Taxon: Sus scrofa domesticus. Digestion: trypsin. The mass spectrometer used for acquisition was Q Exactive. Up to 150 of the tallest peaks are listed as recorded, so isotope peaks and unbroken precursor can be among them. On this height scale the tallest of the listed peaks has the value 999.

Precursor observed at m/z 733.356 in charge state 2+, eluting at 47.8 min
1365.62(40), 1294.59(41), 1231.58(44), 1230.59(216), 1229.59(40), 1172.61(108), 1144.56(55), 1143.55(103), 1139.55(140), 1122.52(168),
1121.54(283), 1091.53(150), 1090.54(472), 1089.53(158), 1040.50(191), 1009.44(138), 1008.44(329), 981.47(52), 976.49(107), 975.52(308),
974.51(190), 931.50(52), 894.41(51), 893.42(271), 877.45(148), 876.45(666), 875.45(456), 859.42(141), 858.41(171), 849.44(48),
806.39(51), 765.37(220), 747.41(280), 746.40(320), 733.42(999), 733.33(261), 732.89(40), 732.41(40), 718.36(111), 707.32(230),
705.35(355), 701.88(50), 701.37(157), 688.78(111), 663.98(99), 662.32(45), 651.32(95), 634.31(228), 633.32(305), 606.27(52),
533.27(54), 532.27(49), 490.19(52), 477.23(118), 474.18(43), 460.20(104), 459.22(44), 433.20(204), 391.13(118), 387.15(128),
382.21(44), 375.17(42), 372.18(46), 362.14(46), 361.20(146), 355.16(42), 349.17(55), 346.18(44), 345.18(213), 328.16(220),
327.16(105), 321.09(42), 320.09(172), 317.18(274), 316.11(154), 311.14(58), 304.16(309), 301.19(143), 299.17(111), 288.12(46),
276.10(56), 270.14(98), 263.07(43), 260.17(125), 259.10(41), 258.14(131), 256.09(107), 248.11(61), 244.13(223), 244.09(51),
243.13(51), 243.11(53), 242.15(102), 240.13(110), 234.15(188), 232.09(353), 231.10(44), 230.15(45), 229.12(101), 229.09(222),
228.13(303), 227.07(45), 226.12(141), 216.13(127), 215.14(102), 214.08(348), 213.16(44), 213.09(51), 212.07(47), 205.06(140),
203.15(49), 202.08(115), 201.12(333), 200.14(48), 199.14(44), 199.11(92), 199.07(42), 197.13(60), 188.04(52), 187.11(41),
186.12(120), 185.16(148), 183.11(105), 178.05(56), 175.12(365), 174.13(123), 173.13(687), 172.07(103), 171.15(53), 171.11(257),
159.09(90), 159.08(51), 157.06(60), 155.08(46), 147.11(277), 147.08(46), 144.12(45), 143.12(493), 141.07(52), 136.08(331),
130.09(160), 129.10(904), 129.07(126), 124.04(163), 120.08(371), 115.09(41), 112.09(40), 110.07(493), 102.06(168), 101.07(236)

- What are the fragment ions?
  y1 +K (147.11), y2 +S (234.15), y3 +D (349.17), y4 +Q (477.23), y5 +E (606.27), y6 +T (707.32), y7 +V (806.39), y8 +S (893.42), y9 +D (1008.44), y10 +L (1121.54), b3 +SSG (232.09), b4 +I (345.18), y1-H2O (129.10), y1-NH3 (130.09), y2-H2O (216.13), y4-H2O (459.22), y4-NH3 (460.20), b2-H2O (157.06), b3-H2O (214.08), b4-H2O (327.16), a2 (147.08), a4 (317.18), immonium Q (101.07), immonium E (102.06), b4 isotope (346.18)

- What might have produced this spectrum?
  SSGILDSVTEQDSK (0.99)

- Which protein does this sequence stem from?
  Ig-like domain-containing protein (A0A4X1W4H6), residues 179 to 192; number of other genes with the same peptide: 8.

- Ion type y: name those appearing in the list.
  y1, y2, y3, y4, y5, y6, y7, y8, y9 and y10.